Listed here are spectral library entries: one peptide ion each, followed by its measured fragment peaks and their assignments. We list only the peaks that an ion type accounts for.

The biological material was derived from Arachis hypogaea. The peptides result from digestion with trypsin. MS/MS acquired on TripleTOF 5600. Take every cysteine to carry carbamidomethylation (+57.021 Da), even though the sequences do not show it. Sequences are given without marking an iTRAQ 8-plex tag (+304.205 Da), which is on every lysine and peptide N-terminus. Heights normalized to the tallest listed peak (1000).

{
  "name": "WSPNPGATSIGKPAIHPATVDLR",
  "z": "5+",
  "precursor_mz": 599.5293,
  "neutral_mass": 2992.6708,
  "mz_values": [110.071,141.102,155.082,169.098,175.120,212.102,226.117,288.205,305.217,386.215,463.289,490.322,491.292,550.345,560.308,560.333,578.317,603.342,674.388,690.446,771.433,789.406,908.507,926.478,1189.681,2205.268],
  "intensity_values": [316,122,167,184,221,290,91,1000,127,64,127,98,227,70,253,120,509,72,95,80,666,158,97,79,181,97],
  "annotation": ["imm(H)","int. PA-28","int. PG","int. PA","y1","int. PN","int. PGA","y2","cleaved tag","y7^2","a1","int. GK","b1","a2","b2-18","y13^3","b2","y5","y6","int. SIGK","y7","b4","y8","b6-17","y11","y19"]
}
ID confidence: firm, 99%

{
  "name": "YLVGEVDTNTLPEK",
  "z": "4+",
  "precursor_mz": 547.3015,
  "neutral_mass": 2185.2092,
  "mz_values": [136.075,305.214,339.209,440.279,451.313,468.267,553.372,580.348,581.357,677.410,737.449,866.486],
  "intensity_values": [969,235,171,285,655,977,180,99,1000,733,155,192],
  "annotation": ["imm(Y)","cleaved tag","y3^2","a1","y1","b1","a2","y2","b2","y3","b4","b5"]
}
ID confidence: firm, 99%